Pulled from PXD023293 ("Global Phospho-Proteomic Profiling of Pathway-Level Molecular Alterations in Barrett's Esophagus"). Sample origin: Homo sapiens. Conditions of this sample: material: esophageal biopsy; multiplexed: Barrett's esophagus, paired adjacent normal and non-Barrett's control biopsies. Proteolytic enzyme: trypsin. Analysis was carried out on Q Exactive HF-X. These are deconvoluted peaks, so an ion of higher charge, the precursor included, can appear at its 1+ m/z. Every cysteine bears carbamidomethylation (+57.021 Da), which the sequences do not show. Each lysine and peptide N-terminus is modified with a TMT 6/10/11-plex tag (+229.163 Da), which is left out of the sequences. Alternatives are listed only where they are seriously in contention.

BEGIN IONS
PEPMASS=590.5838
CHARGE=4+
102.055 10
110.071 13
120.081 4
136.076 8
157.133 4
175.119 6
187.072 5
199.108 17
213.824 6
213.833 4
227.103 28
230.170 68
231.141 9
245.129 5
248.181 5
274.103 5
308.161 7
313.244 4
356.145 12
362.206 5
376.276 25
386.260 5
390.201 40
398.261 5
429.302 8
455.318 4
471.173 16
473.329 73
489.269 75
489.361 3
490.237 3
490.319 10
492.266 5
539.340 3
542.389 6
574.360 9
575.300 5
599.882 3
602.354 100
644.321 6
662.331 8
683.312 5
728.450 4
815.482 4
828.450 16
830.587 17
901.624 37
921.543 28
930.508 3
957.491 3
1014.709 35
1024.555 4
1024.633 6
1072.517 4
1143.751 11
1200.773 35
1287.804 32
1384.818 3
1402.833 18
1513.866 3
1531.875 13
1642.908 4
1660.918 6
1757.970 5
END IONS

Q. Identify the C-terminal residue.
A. Lysine (K).

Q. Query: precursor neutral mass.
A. 2358.306 Da, found by subtracting 1.00728 from the m/z and multiplying the difference by 4.

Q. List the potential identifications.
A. CVLPEEDSGELAKPK
Posterior probability: 99%

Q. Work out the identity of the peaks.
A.
102.055,imm. E
187.072,int. GE
199.108,int. PE-CO
227.103,int. PE
230.170,intact tag
274.103,int. SGE
356.145,int. PEE
362.206,a1
376.276,y1
390.201,b1
429.302,int. AK
455.318,y2-H2O
471.173,int. PEED
473.329,y2
489.269,b2
542.389,int. LAK
574.360,a3
602.354,b3
828.450,b5
830.587,y3
901.624,y4
957.491,b6
1014.709,y5
1072.517,b7
1143.751,y6
1200.773,y7
1287.804,y8
1384.818,y9-H2O
1402.833,y9
1513.866,y10-H2O
1531.875,y10
1642.908,y11-H2O
1660.918,y11
1757.970,y12